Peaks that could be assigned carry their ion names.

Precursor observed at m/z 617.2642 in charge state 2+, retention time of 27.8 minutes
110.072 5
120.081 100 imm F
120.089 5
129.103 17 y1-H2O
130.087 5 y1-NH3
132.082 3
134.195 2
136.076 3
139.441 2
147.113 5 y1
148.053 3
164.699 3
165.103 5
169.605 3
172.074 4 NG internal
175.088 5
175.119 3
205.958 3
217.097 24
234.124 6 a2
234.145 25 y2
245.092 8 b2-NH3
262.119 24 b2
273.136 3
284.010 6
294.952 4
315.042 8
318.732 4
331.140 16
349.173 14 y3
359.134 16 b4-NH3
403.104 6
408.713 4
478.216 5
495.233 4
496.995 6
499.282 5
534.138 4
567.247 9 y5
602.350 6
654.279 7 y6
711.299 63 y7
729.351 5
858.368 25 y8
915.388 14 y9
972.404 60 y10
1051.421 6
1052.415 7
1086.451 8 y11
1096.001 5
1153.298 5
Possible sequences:
  FNGGFGSSMDSK | 99%
Formula: C52H76N14O19S | Calculated monoisotopic mass: 1232.5132 Da | Error: +0.5 ppm | Cleavages seen: 10 of 11 | From protein: TAR DNA-binding protein 43 (TARDBP, Q13148) | Protein's organism: Homo sapiens | Precursor neutral mass: 1232.514 Da | Residues the ladder does not order: S8-M9

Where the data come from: The specimen is from Homo sapiens. The experiment used HCD for fragmentation.